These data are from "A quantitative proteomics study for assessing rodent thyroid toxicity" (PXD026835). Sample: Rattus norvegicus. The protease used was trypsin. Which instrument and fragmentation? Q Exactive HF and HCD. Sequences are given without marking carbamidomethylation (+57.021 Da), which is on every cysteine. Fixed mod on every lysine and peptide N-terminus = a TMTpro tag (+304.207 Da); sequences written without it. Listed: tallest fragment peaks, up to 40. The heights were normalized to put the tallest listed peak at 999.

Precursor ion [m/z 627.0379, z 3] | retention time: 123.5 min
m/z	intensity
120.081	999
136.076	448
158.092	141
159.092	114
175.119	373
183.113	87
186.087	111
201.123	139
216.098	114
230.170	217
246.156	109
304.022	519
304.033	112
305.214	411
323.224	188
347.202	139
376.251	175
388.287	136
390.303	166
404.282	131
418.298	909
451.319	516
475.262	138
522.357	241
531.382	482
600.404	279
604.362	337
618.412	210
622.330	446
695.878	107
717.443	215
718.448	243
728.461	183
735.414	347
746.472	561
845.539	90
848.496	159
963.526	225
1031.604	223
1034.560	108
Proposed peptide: LLSQVADILFQTAR, 99%
Modified residues: only the fixed ones | Precursor error: +1.0 ppm | Bonds covered: 13 of 13 | Protein: Uridine 5'-monophosphate synthase (Umps, A0ABK0M2N2) | Location: 49-62 | Observed mass: 1878.092 Da | Residues whose order the peaks leave open: none
Marked peaks: 120.081 Imm-F, 158.092 y1-NH3, 175.119 y1, 183.113 int LS-H2O, 201.123 int LS, 216.098 int SQ, 246.156 y2, 305.214 intact tag, 347.202 y3, 390.303 a1, 418.298 b1, 475.262 y4, 531.382 b2, 600.404 b3-H2O, 618.412 b3, 622.330 y5, 728.461 b4-H2O, 735.414 y6, 746.472 b4, 845.539 b5, 848.496 y7, 963.526 y8, 1031.604 b7, 1034.560 y9